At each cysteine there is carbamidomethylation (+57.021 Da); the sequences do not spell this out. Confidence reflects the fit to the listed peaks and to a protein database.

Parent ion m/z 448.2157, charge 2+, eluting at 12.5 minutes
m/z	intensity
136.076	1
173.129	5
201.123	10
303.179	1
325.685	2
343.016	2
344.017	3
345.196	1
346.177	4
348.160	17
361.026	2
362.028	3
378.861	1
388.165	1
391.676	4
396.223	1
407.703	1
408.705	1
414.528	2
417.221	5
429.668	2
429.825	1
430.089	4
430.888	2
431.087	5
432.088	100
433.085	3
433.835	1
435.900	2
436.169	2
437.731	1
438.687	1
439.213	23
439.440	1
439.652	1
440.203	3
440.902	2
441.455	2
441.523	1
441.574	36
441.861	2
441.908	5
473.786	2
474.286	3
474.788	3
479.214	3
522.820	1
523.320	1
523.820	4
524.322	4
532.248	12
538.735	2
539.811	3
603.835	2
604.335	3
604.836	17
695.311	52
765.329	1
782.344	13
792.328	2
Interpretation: LSYDNQR - 95%
Mods: none; Formula: C37H58N12O14; Monoisotopic mass: 894.4195 Da; Precursor mass error: -3.0 ppm; Intensity explained: 38%; Cleavages seen: 5 of 6; Precursor neutral mass: 894.417 Da; Order taken from the database: Q6-R7
Fragment assignments: y2 at 303.179, y3 at 417.221, y4 at 532.248, y5 at 695.311, y5^2 at 348.160, y6 at 782.344, y6^2 at 391.676, b2 at 201.123, b4 at 479.214, b3-H2O at 346.177, a2 at 173.129, parent-H2O^2 at 439.213, Y immonium at 136.076

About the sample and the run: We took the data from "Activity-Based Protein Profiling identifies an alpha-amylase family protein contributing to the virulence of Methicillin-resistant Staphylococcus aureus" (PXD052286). Species sampled: Staphylococcus aureus. Sample conditions: strain: USA300 JE2; material: cells; medium: tryptic soy agar with 100 mM MgCl2; time: 24 h growth; extract: streptavidin enrichment of probe-labelled proteins. Enzyme: trypsin. The fragmentation method was CID, and the measurements were made on LTQ Orbitrap.